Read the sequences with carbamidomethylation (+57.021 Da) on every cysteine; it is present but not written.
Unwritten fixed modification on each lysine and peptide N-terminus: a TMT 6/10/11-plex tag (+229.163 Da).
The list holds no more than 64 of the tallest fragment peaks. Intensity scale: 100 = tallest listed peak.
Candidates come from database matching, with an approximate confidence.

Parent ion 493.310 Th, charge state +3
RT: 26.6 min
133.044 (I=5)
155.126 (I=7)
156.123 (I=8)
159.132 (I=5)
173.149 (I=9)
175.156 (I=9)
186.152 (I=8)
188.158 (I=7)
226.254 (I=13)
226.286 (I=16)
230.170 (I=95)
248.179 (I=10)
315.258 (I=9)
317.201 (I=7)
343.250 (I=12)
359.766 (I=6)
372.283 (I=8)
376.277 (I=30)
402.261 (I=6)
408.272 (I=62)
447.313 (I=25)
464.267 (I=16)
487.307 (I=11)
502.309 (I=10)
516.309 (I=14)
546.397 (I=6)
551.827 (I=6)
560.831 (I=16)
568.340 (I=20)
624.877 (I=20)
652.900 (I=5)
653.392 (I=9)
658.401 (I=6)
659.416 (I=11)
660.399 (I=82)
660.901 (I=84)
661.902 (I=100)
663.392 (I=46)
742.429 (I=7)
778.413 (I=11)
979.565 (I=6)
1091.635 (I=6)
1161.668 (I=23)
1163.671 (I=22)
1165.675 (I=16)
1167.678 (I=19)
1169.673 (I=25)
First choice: LKDSEAK
Certainty: 0.95
Modified residues: only the fixed ones
Chemical formula: C57[13C]12H119N12[15N]3O19
Calculated monoisotopic mass: 1476.9120 Da
From protein: Serine/threonine-protein kinase MRCK beta (CDC42BPB, Q9Y5S2)
Position in protein: 911-917
Precursor neutral mass: 1476.908 Da
Residues the ladder does not order: S4-E5
Fragment ions:
133.044 (I=5) (?)
155.126 (I=7) (?)
156.123 (I=8) (?)
159.132 (I=5) (?)
173.149 (I=9) (?)
175.156 (I=9) (?)
186.152 (I=8) (?)
188.158 (I=7) (?)
226.254 (I=13) (?)
226.286 (I=16) (?)
230.170 (I=95) (cleaved tag)
248.179 (I=10) (?)
315.258 (I=9) (a1)
317.201 (I=7) (?)
343.250 (I=12) (b1)
359.766 (I=6) (?)
372.283 (I=8) (?)
376.277 (I=30) (y1)
402.261 (I=6) (?)
408.272 (I=62) (b3(2+))
447.313 (I=25) (y2)
464.267 (I=16) (?)
487.307 (I=11) (precursor-H2O(3+))
502.309 (I=10) (?)
516.309 (I=14) (b5(2+))
546.397 (I=6) (?)
551.827 (I=6) (b6(2+))
560.831 (I=16) (?)
568.340 (I=20) (y6(2+))
624.877 (I=20) (?)
652.900 (I=5) (?)
653.392 (I=9) (?)
658.401 (I=6) (?)
659.416 (I=11) (?)
660.399 (I=82) (?)
660.901 (I=84) (?)
661.902 (I=100) (?)
663.392 (I=46) (y4)
742.429 (I=7) (?)
778.413 (I=11) (y5)
979.565 (I=6) (?)
1091.635 (I=6) (?)
1161.668 (I=23) (?)
1163.671 (I=22) (?)
1165.675 (I=16) (?)
1167.678 (I=19) (?)
1169.673 (I=25) (?)

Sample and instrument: Organism(s): Homo sapiens. Recorded for this sample: strain: SaOS-2; material: osteosarcoma cells; tmt mix: MST4 overexpression and empty vector control, three replicates each. Digestion of the proteins employed trypsin. Mass spectrometer: Orbitrap Fusion. Fragmentation method: HCD.